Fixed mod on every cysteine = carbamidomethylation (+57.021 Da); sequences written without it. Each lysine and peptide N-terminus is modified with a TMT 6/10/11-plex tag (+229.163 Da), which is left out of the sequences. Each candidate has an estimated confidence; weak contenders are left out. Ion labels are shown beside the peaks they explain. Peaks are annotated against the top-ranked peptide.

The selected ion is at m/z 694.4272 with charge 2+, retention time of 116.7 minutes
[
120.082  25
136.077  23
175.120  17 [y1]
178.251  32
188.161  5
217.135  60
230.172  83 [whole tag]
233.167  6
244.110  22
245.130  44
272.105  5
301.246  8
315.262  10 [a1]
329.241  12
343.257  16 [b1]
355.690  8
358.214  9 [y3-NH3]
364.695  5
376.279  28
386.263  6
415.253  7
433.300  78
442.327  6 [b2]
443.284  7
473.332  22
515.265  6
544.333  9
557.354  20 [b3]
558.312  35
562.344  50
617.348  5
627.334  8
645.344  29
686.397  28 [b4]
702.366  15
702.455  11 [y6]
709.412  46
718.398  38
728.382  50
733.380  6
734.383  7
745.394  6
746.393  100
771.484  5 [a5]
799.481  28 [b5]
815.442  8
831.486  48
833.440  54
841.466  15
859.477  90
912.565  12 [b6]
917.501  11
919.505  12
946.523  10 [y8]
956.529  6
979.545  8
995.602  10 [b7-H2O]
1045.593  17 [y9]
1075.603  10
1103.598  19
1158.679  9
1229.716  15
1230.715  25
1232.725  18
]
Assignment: LVDELLTLSR (0.99)
Cleavages seen: 7 of 9 | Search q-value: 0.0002

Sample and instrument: The material is from Desulfitobacterium hafniense DCB-2. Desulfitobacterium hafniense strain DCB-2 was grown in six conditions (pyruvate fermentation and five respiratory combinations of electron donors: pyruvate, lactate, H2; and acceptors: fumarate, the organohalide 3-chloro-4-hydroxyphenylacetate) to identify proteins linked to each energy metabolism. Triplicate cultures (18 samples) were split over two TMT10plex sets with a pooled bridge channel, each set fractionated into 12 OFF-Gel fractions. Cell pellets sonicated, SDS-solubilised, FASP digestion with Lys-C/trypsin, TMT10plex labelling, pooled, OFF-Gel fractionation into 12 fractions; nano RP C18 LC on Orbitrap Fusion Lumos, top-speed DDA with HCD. Sample conditions: strain: DCB-2; material: cells; extract: OFF-Gel peptide fraction; fraction: 01. Digest: trypsin. Mass spectrometer Orbitrap Fusion Lumos, fragmentation HCD.